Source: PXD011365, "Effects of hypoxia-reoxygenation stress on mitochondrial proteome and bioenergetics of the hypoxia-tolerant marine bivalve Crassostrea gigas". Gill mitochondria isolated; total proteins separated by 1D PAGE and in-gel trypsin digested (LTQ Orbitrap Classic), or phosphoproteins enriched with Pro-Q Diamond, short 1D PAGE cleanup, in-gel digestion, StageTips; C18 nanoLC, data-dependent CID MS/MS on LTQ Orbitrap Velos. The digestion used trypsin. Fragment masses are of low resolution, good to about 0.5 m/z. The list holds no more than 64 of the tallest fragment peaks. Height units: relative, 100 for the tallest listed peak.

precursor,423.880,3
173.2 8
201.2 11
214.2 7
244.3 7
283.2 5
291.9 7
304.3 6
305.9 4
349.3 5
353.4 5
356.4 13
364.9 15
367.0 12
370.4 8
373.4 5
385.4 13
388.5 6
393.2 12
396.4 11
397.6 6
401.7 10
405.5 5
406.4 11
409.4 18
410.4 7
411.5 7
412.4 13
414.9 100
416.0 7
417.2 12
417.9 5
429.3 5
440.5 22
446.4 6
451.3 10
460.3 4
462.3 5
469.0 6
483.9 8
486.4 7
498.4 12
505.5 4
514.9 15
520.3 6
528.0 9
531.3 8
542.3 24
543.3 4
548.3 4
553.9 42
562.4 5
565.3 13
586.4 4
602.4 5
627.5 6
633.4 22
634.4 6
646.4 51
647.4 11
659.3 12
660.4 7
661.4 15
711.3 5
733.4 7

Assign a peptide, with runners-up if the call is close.
KNEGIYNFER, probability 95%

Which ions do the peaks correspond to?
542.3,b5
364.9,y5(2+)
565.3,y4
451.3,y3
483.9,b8(2+)
304.3,y2
353.4,b6(2+)
429.3,b4
543.3,b5 13C

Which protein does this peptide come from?
Dihydropteridine reductase (CGI_10025079, K1R783), residues 819 to 828 (not unique: other genes encoding it, 1).

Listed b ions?
b4, b5, b6 and b8.

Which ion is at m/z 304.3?
Ion y2 is the peak at m/z 304.3: the last 2 residues (ER), charge 1+.